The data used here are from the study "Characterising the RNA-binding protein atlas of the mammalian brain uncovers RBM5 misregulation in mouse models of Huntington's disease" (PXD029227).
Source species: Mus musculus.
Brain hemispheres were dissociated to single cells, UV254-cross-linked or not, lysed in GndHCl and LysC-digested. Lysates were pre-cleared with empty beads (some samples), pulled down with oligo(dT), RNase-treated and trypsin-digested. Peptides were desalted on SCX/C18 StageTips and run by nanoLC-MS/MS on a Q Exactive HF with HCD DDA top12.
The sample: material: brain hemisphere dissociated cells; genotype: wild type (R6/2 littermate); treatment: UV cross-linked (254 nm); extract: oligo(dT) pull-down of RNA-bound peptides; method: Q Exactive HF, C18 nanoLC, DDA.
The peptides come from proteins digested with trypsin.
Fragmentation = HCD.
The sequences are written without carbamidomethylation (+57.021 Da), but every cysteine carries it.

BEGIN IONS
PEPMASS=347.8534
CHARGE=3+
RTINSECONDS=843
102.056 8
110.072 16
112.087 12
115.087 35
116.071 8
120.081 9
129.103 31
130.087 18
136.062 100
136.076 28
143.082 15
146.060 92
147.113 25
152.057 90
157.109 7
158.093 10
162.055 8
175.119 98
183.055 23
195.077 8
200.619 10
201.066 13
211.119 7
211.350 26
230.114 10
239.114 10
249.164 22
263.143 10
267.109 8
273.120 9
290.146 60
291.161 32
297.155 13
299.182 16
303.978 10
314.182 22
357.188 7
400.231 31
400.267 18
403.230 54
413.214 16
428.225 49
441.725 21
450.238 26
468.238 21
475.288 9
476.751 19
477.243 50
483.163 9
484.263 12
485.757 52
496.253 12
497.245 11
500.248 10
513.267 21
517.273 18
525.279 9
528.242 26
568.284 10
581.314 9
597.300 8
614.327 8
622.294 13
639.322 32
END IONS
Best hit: AAREPNIDR - 99%
Modified residues: none; Theoretical neutral mass: 1040.5363 Da; Precursor error: +2.0 ppm; From protein: Eukaryotic translation initiation factor 4B (Eif4b, Q8BGD9); Taxon: Mus musculus
Peak assignments: E immonium (102.056) | R-NH3 immonium (112.087) | a2+ (115.087) | b2+ (143.082) | y1-H2O+ (157.109) | y1-NH3+ (158.093) | y1+ (175.119) | b5++ (263.143) | y2-NH3+ (273.120) | y2+ (290.146) | b3+ (299.182) | internal-ARE (357.188) | a4+ (400.231) | y3+ (403.230) | b4+ (428.225) | y7-NH3++ (441.725) | y7++ (450.238) | y8-H2O++ (476.751) | y8-NH3++ (477.243) | y8++ (485.757) | internal-REPN (497.245) | y4-NH3+ (500.248) | y4+ (517.273) | b5+ (525.279) | y5-NH3+ (597.300) | y5+ (614.327) | b6-NH3+ (622.294) | b6+ (639.322)